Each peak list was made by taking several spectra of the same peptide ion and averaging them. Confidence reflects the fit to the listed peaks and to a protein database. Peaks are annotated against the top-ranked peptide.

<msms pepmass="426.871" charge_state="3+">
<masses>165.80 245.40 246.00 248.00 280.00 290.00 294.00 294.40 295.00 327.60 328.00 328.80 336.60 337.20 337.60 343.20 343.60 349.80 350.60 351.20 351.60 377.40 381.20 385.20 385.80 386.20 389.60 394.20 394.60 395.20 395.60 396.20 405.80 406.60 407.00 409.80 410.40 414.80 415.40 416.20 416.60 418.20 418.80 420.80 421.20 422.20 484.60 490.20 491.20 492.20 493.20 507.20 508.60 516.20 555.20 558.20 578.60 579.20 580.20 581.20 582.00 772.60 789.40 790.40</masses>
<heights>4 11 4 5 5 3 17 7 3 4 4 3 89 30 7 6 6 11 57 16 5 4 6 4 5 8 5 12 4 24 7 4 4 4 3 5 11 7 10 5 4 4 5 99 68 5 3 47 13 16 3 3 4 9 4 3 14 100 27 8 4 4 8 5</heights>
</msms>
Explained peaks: 579.20 is y5; 420.80 is precursor-H2O³⁺; 350.60 is b6²⁺; 490.20 is b4; 580.20 is y5 13C; 395.20 is y7²⁺; 294.00 is b5²⁺; 492.20 is y4; 491.20 is b4 13C; 394.20 is b7²⁺; 516.20 is b9²⁺; 789.40 is y7; 343.20 is b3; 248.00 is y2; 493.20 is y4 13C
Rank 1: RADM(+15.99)PLSDETK
Chance of being right: 99%
Competing matches: none close
Modifications: oxidation on M4
Formula: C51H87N15O21S
Share of listed intensity explained: 50%

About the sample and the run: Sample organism: Danio rerio. Fragmented by CID. The fragment scans are low resolution (about ±0.5 m/z).